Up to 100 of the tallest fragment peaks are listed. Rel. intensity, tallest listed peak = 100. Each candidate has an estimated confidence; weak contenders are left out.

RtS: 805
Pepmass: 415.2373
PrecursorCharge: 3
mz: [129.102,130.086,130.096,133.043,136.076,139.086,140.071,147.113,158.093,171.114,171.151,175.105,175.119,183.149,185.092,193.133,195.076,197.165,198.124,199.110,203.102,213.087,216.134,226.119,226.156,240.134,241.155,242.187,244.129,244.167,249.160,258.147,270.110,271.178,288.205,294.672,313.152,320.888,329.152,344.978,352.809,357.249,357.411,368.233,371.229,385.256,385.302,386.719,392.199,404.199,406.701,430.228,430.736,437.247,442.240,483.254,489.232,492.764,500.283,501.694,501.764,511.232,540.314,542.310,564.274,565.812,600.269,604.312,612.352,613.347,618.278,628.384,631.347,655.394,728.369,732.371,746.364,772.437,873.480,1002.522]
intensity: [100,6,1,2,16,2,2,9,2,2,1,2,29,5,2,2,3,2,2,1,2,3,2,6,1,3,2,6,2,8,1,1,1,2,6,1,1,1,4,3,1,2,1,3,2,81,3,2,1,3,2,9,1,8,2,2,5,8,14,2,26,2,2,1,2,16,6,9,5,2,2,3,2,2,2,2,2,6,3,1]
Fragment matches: 385.256 is y3; 175.119 is y1; 501.764 is y9++; 565.812 is y10++; 500.283 is y4; 430.228 is b8++; 437.247 is y8++; 492.764 is y9-H2O++; 772.437 is y7; 242.187 is b2; 288.205 is y2; 213.087 is internal-DP; 628.384 is y5; 873.480 is y8; 240.134 is internal-KE-H2O; 368.233 is y3-NH3; 386.719 is y7++; 158.093 is y1-NH3; 483.254 is y4-NH3; 271.178 is y2-NH3; 198.124 is internal-SK-H2O; 216.134 is internal-SK; 185.092 is internal-DP-CO; 193.133 is y3++; 244.129 is internal-KD; 371.229 is b3; 1002.522 is y9; 258.147 is internal-KE
Likeliest peptide: LKETGSKDPLR - 99%
Formula: C53H94N16O18
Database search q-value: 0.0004

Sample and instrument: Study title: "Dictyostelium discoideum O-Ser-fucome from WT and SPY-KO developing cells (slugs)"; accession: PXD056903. In terms of species, the sample is from Dictyostelium discoideum. O-fucosylated proteins of Dictyostelium discoideum slugs were captured by immunoprecipitation with anti-O-Ser-fucose antibodies. Wild-type AX3 was compared with a spy knockout lacking the O-fucosyltransferase, using three biological replicates with three technical replicates each. Experimental condition: strain: AX3; genotype: wild type; treatment: immunoprecipitation with anti-O-Ser-fucose antibody; extract: anti-FOS immunoprecipitate. Enzyme: trypsin. Fragmentation: HCD; instrument: Q Exactive Plus.